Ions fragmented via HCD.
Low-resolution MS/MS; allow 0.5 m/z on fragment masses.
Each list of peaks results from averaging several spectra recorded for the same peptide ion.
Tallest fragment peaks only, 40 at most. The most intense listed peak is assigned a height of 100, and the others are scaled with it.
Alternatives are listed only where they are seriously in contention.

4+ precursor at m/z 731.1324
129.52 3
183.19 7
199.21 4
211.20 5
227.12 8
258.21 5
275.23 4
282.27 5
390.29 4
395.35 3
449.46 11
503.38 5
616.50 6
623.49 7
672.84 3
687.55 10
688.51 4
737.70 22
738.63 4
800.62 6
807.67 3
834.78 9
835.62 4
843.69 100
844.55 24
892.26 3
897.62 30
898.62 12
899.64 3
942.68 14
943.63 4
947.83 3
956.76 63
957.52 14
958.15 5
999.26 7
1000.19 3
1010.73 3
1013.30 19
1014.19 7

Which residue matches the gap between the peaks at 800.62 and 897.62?
Measured gap 97.00 versus residue mass 97.05: a match to proline (P).

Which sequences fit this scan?
REIMAEPDRFVEPDPELPLALLDQK, 0.99

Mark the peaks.
843.69: b14^2; 956.76: b16^2; 897.62: y8; 737.70: b12^2; 1013.30: b17^2; 942.68: b8; 898.62: y8 isotope; 449.46: y8^2; 687.55: y6; 834.78: b14-18^2; 623.49: b10^2; 800.62: y7; 616.50: y5; 503.38: y4; 275.23: y2; 943.63: b8 isotope; 390.29: y3; 688.51: y6 isotope; 892.26: b15^2; 1010.73: y9

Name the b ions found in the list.
b8, b10, b12, b14, b15, b16 and b17.

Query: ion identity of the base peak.
Assignment for m/z 843.69: b14^2, i.e. the first 14 residues (REIMAEPDRFVEPD), charge 2+.